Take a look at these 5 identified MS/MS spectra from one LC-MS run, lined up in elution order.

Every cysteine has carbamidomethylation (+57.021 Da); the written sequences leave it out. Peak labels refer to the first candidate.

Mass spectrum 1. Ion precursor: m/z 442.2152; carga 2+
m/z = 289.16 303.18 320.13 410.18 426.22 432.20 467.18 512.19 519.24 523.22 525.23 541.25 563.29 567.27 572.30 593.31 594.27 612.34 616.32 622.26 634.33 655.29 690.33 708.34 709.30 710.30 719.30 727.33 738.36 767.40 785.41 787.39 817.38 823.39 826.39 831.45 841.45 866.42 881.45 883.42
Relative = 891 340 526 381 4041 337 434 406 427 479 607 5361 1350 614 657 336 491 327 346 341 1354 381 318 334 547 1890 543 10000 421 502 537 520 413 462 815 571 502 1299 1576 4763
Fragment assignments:
y_3 289.16
y_4 426.22
y_5 541.25
b_7 709.30
y_6-NH3 710.30
y_6 727.33
y_7 826.39
What it could be:
1. GVWDHGGR (confidence 99%)

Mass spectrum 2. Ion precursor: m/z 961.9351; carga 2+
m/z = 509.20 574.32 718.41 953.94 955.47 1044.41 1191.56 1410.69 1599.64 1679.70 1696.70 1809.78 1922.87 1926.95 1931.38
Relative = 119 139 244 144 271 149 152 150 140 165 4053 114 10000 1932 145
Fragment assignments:
y_4 509.20
b_5 574.32
y_9 1044.41
y_14 1599.64
y_15-NH3 1679.70
y_15 1696.70
y_16 1809.78
prec 1922.87
What it could be:
1. LLPSYSAFSHSSHDSCK (confidence 90%)

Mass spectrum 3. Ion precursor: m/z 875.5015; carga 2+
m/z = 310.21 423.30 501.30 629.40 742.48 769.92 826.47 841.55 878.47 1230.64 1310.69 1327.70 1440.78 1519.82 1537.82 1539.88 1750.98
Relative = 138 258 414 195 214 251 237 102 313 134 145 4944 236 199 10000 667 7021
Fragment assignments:
b_3 310.21
b_4 423.30
y_5 501.30
y_6 629.40
y_7 742.48
y_8 841.55
y_11 1230.64
y_12-NH3 1310.69
y_12 1327.70
y_13 1440.78
y_14-H2O 1519.82
y_14 1537.82
What it could be:
1. VIPLPCNDVIKPGTVK (confidence 99%)

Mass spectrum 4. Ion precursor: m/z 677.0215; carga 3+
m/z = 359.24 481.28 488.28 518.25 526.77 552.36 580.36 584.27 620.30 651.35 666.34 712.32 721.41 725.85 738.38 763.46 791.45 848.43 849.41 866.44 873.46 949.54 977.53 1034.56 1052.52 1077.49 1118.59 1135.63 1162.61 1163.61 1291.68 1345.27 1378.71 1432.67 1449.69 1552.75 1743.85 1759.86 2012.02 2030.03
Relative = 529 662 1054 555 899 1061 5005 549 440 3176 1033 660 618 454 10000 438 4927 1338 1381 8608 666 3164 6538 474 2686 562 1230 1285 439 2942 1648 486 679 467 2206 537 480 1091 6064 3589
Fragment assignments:
y_3 359.24
y_4 488.28
y_8-NH3²⁺ 518.25
y_8²⁺ 526.77
a_5 552.36
b_5 580.36
y_5 651.35
internal-PNWWQ 712.32
y_6 738.38
a_7 763.46
b_7 791.45
y_7-H2O 848.43
y_7-NH3 849.41
y_7 866.44
a_8 949.54
b_8 977.53
y_8 1052.52
b_9 1163.61
b_10 1291.68
b_11 1378.71
y_11-NH3 1432.67
y_11 1449.69
y_14 1759.86
What it could be:
1. LRPNVPNWWQSYEALR (confidence 99%)

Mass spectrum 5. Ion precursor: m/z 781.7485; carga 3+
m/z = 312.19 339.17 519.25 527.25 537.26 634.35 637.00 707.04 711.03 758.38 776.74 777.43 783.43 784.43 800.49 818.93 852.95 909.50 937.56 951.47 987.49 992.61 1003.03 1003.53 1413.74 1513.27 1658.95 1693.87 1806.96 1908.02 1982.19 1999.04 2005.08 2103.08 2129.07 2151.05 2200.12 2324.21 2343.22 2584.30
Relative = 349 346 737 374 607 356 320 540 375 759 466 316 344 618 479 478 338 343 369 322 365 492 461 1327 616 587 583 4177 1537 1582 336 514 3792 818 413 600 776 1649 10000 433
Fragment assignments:
internal-PTL 312.19
b_3 339.17
b_5-H2O 519.25
b_5 537.26
y_14²⁺ 818.93
y_18²⁺ 1003.03
y_15 1693.87
y_16 1806.96
y_17 1908.02
y_18 2005.08
prec 2343.22
What it could be:
1. [Gln->pyro-Glu]-QINPTLGSQEDFKDLLQSAKK (confidence 90%)

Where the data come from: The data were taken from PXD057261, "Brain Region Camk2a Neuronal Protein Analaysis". The sample was taken from Mus musculus. Proteins were cut into peptides with trypsin. Measurements were performed with timsTOF Pro as the instrument.